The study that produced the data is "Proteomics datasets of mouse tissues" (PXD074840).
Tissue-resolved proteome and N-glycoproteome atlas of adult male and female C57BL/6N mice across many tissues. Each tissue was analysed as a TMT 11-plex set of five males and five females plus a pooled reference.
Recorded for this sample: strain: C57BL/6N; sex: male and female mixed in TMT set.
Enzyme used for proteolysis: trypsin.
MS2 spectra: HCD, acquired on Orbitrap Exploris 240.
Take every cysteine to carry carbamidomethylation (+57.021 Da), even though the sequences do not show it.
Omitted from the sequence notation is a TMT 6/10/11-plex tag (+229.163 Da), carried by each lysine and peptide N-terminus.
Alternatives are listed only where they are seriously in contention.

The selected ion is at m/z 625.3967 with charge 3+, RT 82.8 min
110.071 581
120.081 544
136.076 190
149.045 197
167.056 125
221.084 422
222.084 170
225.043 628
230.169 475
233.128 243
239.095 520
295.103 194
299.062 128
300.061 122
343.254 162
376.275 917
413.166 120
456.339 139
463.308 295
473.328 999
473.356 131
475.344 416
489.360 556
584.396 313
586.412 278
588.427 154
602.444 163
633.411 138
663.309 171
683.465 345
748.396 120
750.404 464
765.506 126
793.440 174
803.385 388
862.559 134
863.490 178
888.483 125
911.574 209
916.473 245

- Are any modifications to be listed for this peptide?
  None to report.

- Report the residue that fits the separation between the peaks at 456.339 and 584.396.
  The gap amounts to 128.057; the matching residue is glutamine (Q) at residue mass 128.059.

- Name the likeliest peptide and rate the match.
  LLQVLDTPYLLK
Assignment confidence: firm

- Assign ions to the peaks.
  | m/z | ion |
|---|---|
| 376.28 | y_1 |
| 489.36 | y_2 |
| 230.17 | intact tag |
| 683.47 | b_4 |
| 584.40 | b_3 |
| 911.57 | b_6 |
| 136.08 | Imm-Y |
| 602.44 | y_3 |
| 343.25 | b_1 |
| 456.34 | b_2 |
| 862.56 | y_5 |
| 765.51 | y_4 |

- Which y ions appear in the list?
  y1, y2, y3, y4 and y5.

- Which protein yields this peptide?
  Prominin-1 (Prom1, O54990), residues 525 to 536.

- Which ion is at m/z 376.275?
  For m/z 376.275, the assignment is y_1: the last residue (K), charge 1+.